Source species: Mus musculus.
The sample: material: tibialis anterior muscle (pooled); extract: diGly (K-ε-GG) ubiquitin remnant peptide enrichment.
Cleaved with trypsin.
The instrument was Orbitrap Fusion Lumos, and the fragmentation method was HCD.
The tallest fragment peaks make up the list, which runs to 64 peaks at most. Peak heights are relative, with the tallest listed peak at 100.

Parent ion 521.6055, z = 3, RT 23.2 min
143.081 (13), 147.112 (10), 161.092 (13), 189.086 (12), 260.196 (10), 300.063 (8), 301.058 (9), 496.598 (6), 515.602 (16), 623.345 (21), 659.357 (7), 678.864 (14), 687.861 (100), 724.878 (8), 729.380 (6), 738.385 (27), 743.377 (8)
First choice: STEERESK[+114.0429]ELLK
Certainty: 90%
Modified residues: a diglycine remnant of ubiquitin on K8
Monoisotopic mass: 1561.7948 Da
Explained intensity: 80%
Source protein: E3 ubiquitin-protein ligase TRIM7 (Trim7, Q923T7)
Location: 195-206
Taxon: Mus musculus
Ion assignments: 147.112 = y1+, 260.196 = y2+, 623.345 = y9++, 687.861 = y10++, 738.385 = y11++, 189.086 = b2+, 678.864 = y10-H2O++, 729.380 = y11-H2O++, 161.092 = a2+, 515.602 = precursor-H2O+++